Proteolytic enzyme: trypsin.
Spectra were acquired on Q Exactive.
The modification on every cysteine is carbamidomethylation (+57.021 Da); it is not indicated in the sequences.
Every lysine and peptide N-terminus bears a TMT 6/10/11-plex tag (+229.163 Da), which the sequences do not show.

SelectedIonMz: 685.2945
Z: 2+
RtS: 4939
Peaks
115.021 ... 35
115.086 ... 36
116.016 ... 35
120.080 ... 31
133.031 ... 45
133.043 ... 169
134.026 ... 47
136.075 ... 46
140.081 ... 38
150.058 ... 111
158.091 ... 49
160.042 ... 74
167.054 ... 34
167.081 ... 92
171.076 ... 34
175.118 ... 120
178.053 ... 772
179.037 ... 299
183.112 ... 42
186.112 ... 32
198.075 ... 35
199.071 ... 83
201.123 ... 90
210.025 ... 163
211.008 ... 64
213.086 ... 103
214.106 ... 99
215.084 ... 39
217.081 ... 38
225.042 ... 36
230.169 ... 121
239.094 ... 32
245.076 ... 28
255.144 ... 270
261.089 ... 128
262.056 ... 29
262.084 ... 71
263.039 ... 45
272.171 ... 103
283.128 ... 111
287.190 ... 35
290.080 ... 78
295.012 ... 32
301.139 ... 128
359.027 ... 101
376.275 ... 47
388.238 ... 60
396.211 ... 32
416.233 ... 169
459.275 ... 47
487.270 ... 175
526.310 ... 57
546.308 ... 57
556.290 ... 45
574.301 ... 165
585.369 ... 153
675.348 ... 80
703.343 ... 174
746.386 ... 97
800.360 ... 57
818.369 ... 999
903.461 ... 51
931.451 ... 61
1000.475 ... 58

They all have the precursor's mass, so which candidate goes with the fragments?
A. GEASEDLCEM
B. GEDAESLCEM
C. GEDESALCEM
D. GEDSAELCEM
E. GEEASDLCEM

A fits best. Matched ions (b and y): 8 for A, 5 for B, 5 for C, 5 for D and 6 for E.

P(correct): 99%
Peak labels: y_1 (150.058), b_1 (287.190), b_2 (416.233), b_3 (487.270), b_4 (574.301), b_5 (703.343), b_6 (818.369), b_7 (931.451), y_2-H2O (261.089), b_4-H2O (556.290), b_6-H2O (800.360), a_2 (388.238), a_3 (459.275), a_4 (546.308), a_5 (675.348), a_7 (903.461), immonium C(cam) (133.043), tag ion (230.169)